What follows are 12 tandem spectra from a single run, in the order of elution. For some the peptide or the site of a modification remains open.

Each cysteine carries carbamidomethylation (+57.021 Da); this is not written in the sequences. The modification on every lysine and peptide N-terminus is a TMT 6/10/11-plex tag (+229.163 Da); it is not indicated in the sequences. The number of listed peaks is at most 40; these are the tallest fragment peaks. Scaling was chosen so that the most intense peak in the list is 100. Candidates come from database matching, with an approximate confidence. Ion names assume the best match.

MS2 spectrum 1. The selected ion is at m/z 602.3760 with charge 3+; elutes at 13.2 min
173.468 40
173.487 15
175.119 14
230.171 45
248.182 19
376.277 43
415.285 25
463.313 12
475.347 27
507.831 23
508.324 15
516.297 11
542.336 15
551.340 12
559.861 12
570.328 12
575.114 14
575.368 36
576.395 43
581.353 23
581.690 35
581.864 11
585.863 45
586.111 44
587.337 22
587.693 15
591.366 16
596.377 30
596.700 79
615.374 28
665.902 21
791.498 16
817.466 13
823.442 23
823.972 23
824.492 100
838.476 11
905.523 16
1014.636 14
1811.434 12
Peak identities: 376.28 y1 +K; 475.35 y2 +V; 576.40 y3 +T; 791.50 y5 +SQ; 905.52 y6 +N; 415.29 b3^2 +KLE; 1014.64 b5 +AN; 507.83 b5^2; 551.34 b6^2 +S; 615.37 b7^2 +Q; 665.90 b8^2 +T; 542.34 b6-H2O^2; 596.38 precursor-H2O^3; 596.70 precursor-NH3^3; 230.17 cleaved tag
Putative peptide: KLEANSQTVK (near certain)

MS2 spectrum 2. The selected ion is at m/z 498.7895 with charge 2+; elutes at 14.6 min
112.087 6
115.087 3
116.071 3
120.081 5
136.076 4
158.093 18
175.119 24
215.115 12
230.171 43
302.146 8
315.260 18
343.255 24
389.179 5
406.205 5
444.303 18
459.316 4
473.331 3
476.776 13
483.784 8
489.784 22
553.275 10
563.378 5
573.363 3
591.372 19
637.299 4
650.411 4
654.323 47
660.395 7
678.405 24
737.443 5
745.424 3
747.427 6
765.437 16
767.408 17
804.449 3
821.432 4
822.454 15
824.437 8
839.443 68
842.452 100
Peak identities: 175.12 y1 +R; 406.21 y4 +SSG; 553.28 y5 +F; 654.32 y6 +T; 343.26 b1 +I; 444.30 b2 +T; 591.37 b3 +F; 678.41 b4 +S; 765.44 b5 +S; 822.45 b6 +G; 158.09 y1-NH3; 215.12 y2-NH3; 302.15 y3-NH3; 389.18 y4-NH3; 637.30 y6-NH3; 573.36 b3-H2O; 660.40 b4-H2O; 747.43 b5-H2O; 804.45 b6-H2O; 315.26 a1; 563.38 a3; 650.41 a4; 737.44 a5; 489.78 precursor-H2O^2; 112.09 imm(R-NH3); 120.08 imm(F); 230.17 cleaved tag
Putative peptide: ITFSSGR (near certain)

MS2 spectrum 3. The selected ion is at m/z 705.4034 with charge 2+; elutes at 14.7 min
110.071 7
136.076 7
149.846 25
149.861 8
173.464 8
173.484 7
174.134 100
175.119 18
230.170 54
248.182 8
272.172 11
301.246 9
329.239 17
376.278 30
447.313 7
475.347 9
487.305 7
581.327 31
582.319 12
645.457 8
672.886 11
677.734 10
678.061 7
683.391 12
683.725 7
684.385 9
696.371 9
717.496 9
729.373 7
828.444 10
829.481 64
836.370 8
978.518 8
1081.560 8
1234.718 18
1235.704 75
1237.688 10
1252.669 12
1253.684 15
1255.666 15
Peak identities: 175.12 y1 +R; 829.48 y7; 1081.56 y9 +HD; 329.24 b1 +V; 581.33 b3 +HD; 1235.70 b9; 301.25 a1; 110.07 imm(H); 230.17 cleaved tag
Putative peptide: VHDPELLTTR (likely)

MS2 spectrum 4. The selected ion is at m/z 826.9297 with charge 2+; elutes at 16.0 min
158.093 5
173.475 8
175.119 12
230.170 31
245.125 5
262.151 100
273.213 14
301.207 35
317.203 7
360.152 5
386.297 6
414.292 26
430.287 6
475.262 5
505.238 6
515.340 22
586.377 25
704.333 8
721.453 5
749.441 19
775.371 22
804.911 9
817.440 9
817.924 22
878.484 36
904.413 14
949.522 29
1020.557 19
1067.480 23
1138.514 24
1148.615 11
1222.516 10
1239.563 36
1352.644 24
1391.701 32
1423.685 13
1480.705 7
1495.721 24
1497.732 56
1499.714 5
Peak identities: 175.12 y1 +R; 262.15 y2 +S; 505.24 y5 +GAD; 704.33 y7 +AQ; 775.37 y8 +A; 904.41 y9 +E; 1067.48 y10 +Y; 1138.51 y11 +A; 1239.56 y12 +T; 1352.64 y13 +L; 301.21 b1 +A; 414.29 b2 +L; 515.34 b3 +T; 586.38 b4 +A; 749.44 b5 +Y; 878.48 b6 +E; 949.52 b7 +A; 1020.56 b8 +A; 1148.62 b9 +Q; 1391.70 b12 +GAD; 158.09 y1-NH3; 245.13 y2-NH3; 360.15 y3-NH3; 273.21 a1; 386.30 a2; 817.92 precursor-H2O^2; 230.17 cleaved tag
Putative peptide: ALTAYEAAQGADSR (near certain)

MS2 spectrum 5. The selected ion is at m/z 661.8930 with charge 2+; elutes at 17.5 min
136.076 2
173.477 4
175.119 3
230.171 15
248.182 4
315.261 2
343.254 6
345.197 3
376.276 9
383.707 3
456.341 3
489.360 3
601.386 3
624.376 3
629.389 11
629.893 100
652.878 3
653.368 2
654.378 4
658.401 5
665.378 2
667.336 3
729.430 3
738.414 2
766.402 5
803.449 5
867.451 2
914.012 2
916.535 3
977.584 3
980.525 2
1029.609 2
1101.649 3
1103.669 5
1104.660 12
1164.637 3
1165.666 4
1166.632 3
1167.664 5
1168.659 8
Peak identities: 376.28 y1 +K; 665.38 y4 +AM(+15.99)A; 867.45 y6 +SD; 980.53 y7 +I; 343.25 b1 +L; 456.34 b2 +I; 658.40 b4 +SD; 729.43 b5 +A; 601.39 y4-CH4SO; 803.45 y6-CH4SO; 916.54 y7-CH4SO; 315.26 a1; 629.89 precursor-CH4SO^2; 652.88 precursor-H2O^2; 653.37 precursor-NH3^2; 230.17 cleaved tag
Putative peptide: LISDAM(+15.99)AK (near certain)

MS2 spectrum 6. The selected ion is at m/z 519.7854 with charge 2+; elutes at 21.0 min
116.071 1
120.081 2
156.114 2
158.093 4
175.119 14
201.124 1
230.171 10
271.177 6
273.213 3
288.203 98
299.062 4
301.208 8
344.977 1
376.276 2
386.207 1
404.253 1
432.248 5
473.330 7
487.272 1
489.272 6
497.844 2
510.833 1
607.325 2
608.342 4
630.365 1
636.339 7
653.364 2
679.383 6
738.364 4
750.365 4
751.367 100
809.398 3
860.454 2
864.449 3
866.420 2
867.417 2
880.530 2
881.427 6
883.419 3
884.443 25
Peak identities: 175.12 y1 +R; 288.20 y2 +L; 607.33 y5 +GFD; 738.36 y6 +M; 301.21 b1 +A; 432.25 b2 +M; 489.27 b3 +G; 636.34 b4 +F; 751.37 b5 +D; 864.45 b6 +L; 158.09 y1-NH3; 271.18 y2-NH3; 386.21 y3-NH3; 273.21 a1; 404.25 a2; 608.34 a4; 120.08 imm(F); 230.17 cleaved tag
Putative peptide: AMGFDLR (near certain)

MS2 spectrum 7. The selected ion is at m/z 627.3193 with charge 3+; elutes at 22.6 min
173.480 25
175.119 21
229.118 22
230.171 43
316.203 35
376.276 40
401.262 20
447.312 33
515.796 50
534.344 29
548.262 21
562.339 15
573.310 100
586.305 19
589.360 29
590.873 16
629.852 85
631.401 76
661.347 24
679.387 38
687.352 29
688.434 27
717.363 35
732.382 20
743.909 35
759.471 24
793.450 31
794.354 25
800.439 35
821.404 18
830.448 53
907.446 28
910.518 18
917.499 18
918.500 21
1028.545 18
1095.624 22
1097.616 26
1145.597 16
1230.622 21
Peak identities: 175.12 y1 +R; 548.26 y4 +NVC; 661.35 y5 +I; 732.38 y6 +A; 589.36 b3 +LM(+15.99)V; 688.43 b4 +V; 759.47 b5 +A; 230.17 cleaved tag
Putative peptide: LM(+15.99)VVACNDAINVCR (very likely)

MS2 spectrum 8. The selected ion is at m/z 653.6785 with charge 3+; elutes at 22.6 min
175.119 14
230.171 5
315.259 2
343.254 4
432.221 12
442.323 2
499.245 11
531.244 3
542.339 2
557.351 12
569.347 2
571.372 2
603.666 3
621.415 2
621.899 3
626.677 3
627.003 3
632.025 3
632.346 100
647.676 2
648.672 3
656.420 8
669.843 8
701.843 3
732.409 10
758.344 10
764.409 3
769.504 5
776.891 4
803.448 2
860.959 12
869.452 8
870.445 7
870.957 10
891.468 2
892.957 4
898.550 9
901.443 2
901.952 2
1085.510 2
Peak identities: 175.12 y1 +R; 432.22 y4 +AAD; 758.34 y7 +PND; 531.24 y9^2 +M(+15.99)R; 701.84 y12^2 +VLE; 343.25 b1 +I; 442.32 b2 +V; 557.35 b3 +D; 656.42 b4 +V; 769.50 b5 +L; 898.55 b6 +E; 764.41 b11^2; 892.96 b14^2 +AAD; 499.25 y9-CH4SO^2; 669.84 y12-CH4SO^2; 315.26 a1; 632.35 precursor-CH4SO^3; 647.68 precursor-H2O^3; 230.17 cleaved tag
Putative peptide: IVDVLEM(+15.99)RPNDAADR (near certain)

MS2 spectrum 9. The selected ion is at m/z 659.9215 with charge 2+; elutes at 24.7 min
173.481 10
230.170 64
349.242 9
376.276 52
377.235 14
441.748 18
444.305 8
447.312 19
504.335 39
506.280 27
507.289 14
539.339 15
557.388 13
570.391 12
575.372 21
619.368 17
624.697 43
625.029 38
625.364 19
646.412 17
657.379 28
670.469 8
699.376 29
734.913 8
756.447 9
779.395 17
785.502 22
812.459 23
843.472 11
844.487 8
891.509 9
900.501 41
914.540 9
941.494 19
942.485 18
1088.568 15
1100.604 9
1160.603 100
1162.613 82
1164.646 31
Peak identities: 376.28 y1 +K; 844.49 b6; 230.17 cleaved tag
Putative peptide: DALTTLVK (likely); or ITSAELVK (long shot)

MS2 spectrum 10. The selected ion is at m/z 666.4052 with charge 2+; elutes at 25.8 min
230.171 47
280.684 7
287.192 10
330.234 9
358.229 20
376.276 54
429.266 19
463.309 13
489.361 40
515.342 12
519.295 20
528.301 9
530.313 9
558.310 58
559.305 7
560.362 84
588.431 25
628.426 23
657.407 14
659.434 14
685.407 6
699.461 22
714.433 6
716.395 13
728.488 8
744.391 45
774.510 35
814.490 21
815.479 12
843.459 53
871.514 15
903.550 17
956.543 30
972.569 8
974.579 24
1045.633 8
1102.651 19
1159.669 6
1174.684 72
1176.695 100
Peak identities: 376.28 y1 +K; 489.36 y2 +L; 588.43 y3 +V; 774.51 y4 +W; 903.55 y5 +E; 1045.63 y7 +AA; 287.19 b1 +G; 358.23 b2 +A; 429.27 b3 +A; 558.31 b4 +E; 744.39 b5 +W; 843.46 b6 +V; 956.54 b7 +L; 330.23 a2; 530.31 a4; 716.40 a5; 657.41 precursor-H2O^2; 230.17 cleaved tag
Putative peptide: GAAEWVLK (very likely)

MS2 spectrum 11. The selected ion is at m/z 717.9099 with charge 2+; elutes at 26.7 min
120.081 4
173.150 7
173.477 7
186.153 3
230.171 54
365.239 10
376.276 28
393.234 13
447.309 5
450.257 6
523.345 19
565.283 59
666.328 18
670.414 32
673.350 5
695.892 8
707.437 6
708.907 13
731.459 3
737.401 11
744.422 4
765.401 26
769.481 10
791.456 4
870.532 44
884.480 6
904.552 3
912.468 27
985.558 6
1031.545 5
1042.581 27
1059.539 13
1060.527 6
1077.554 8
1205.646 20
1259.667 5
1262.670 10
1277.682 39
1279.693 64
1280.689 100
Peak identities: 376.28 y1 +K; 523.35 y2 +F; 670.41 y3 +F; 769.48 y4 +V; 870.53 y5 +T; 985.56 y6 +D; 1042.58 y7 +G; 393.23 b1 +Y; 450.26 b2 +G; 565.28 b3 +D; 666.33 b4 +T; 765.40 b5 +V; 912.47 b6 +F; 1059.54 b7 +F; 365.24 a1; 737.40 a5; 1031.55 a7; 708.91 precursor-H2O^2; 120.08 imm(F); 230.17 cleaved tag
Putative peptide: YGDTVFFK (near certain)

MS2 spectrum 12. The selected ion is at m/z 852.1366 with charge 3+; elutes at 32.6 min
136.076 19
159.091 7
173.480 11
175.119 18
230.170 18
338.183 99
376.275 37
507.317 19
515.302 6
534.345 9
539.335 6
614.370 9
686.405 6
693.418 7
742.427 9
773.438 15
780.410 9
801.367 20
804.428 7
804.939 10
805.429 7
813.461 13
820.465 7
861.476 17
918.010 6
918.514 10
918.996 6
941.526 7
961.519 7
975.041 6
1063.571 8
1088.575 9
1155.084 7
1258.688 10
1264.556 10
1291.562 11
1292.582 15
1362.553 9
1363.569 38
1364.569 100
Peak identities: 376.28 y1 +K; 539.34 y2 +Y; 686.41 y3 +F; 773.44 y4 +S; 1088.58 y7 +SDI; 1258.69 y9 +GL; 515.30 b3 +DAV; 614.37 b4 +V; 742.43 b5 +Q; 813.46 b6 +A; 941.53 b7 +Q; 136.08 imm(Y); 230.17 cleaved tag
Putative peptide: DAVVQAQQNLGLSDISFYK (near certain)

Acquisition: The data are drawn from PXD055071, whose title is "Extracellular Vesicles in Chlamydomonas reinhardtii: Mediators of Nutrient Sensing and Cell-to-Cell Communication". Sample origin: Chlamydomonas reinhardtii. Sample conditions: material: extracellular vesicles from culture medium. The digestion used trypsin. MS instrument: Orbitrap Fusion | fragmentation: HCD.